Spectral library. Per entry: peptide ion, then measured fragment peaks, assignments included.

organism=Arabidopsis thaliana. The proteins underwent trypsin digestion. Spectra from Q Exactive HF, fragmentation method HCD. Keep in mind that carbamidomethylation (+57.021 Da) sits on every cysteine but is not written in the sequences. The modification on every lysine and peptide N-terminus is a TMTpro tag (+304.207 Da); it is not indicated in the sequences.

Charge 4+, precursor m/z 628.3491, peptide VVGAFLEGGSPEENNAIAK
102.055,14 (immonium E)
120.081,100 (immonium F)
136.076,25
159.091,12
186.087,5 (int NA)
199.108,10 (int PE-28)
215.139,5 (int LE-28)
227.102,18 (int PE)
230.170,17
243.134,9 (int LE)
305.214,17 (cleaved tag)
356.145,12 (int PEE)
376.287,10 (a1)
388.287,7
404.282,29 (b1)
418.297,9
451.319,72 (y1)
461.303,10
470.187,8 (int PEEN)
503.350,15 (b2)
522.356,99 (y2)
560.372,30 (b3)
564.403,7
567.203,7
580.361,6
584.230,6 (int PEENN)
603.414,10 (a4)
604.361,5
631.409,91 (b4)
635.440,30 (y3)
638.241,5
647.382,15
655.267,8 (int PEENNA)
691.394,5
706.476,7 (y4)
750.481,13 (a5)
778.476,87 (b5)
838.460,6
891.560,11 (b6)
980.465,5
Match probability: 0.99

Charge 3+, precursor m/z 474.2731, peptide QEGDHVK
102.055,17 (immonium E)
110.072,100 (immonium H)
143.082,6
153.066,14
154.050,10
171.077,7
175.119,16
194.648,6
209.140,7
230.171,20
260.675,13
288.203,8
305.214,28 (cleaved tag)
388.288,11
417.220,7
422.217,20
433.275,13 (b1)
434.257,37
436.215,11 (b5^2+)
442.273,6
450.317,7
451.320,94 (y1)
491.316,6
503.278,11
508.341,12
520.342,8
521.289,27
538.352,50
550.389,25 (y2)
562.315,6 (b2)
622.337,13
650.332,32
719.353,26
734.364,55 (b4)
737.363,13
790.400,6
792.412,9
793.415,10
794.420,11
871.423,6 (b5)
Match probability: 0.99

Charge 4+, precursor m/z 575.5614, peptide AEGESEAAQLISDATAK
101.071,14 (immonium Q)
102.055,55 (immonium E)
120.081,13
145.097,11
159.076,14 (int EG-28)
187.071,18 (int EG)
199.071,34 (int ES-18)
199.180,10
200.103,21 (int AQ)
203.066,12 (int SD)
205.082,15
217.081,14 (int ES)
227.066,12
245.077,11
271.139,11 (int AAQ)
301.781,25
305.214,12 (cleaved tag)
313.186,10 (int AQL)
376.250,28 (b1)
380.693,10
418.298,25
445.215,24
451.318,100 (y1)
480.732,12
489.738,30
505.292,27 (b2)
522.357,54 (y2)
531.380,21
562.315,24 (b3)
588.403,72
623.405,15 (y3)
645.826,11
691.356,50 (b4)
694.445,9 (y4)
701.488,36
760.374,31 (b5-18)
778.394,15 (b5)
907.438,20 (b6)
945.564,15
1049.517,10 (b8)
Match probability: 0.99

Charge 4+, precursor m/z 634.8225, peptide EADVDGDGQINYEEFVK
101.071,8 (immonium Q)
102.055,19 (immonium E)
120.081,68 (immonium F)
136.076,25 (immonium Y)
152.107,6
173.056,5 (int DG)
175.119,7
186.087,5 (int GQ)
228.134,5 (int IN)
230.170,13
244.093,7
247.129,6
278.113,5 (int NY)
288.202,7
293.113,6 (int YE)
305.214,13 (cleaved tag)
340.250,7
388.288,6
404.283,15
407.156,5 (int NYE)
434.257,13 (b1)
450.317,6
451.319,100 (y1)
503.351,8
505.294,10 (b2)
522.357,11
550.388,32 (y2)
620.320,72 (b3)
645.424,5
647.404,6
697.457,9 (y3)
716.425,7
719.388,16 (b4)
734.438,11
747.418,5
808.408,5
826.499,5 (y4)
834.415,13 (b5)
891.439,5 (b6)
1191.569,6
Match probability: 0.99